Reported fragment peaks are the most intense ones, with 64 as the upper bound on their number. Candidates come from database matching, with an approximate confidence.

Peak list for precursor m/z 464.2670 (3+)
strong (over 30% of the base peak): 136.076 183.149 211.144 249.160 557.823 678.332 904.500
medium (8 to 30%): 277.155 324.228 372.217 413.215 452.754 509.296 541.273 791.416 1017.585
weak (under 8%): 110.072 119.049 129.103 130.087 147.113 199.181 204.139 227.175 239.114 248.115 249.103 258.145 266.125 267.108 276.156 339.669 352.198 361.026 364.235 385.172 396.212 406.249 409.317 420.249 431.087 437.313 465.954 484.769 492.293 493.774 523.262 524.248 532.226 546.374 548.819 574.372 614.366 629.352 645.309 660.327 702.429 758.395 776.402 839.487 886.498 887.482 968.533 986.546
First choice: YLPLLIHQHEK
ID confidence: confident, 99%
Also possible: -
Monoisotopic mass: 1389.7769 Da
Error: +1.7 ppm
Bonds covered: 10 of 10
Source protein: Glycosyltransferase 8 domain-containing protein 2 (GLT8D2, Q9H1C3)
Precursor neutral mass: 1389.779 Da
Order not shown by the fragments: none
Ions assigned:
imm. H 110.072
y1-H2O 129.103
y1-NH3 130.087
imm. Y 136.076
y1 147.113
internal LP-CO 183.149
internal LL-CO 199.181
internal LP 211.144
internal LL 227.175
internal HE-CO 239.114
a2 249.160
y2-H2O 258.145
internal HQ 266.125
internal HE 267.108
y2 276.156
b2 277.155
internal LPL 324.228
y5 2+ 339.669
internal LIH 364.235
y9 3+ 372.217
y6 2+ 396.212
y3 413.215
internal LPLL 437.313
y7 2+ 452.754
internal LIHQ 492.293
y8 2+ 509.296
y4-H2O 523.262
y4-NH3 524.248
internal HQHE 532.226
y4 541.273
y9-H2O 2+ 548.819
y9 2+ 557.823
internal PLLIH 574.372
y10 2+ 614.366
y5-H2O 660.327
y5 678.332
internal PLLIHQ 702.429
y6 791.416
y7-H2O 886.498
y7-NH3 887.482
y7 904.500
y8 1017.585

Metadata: The specimen is from Homo sapiens. The peptide ions were fragmented by HCD.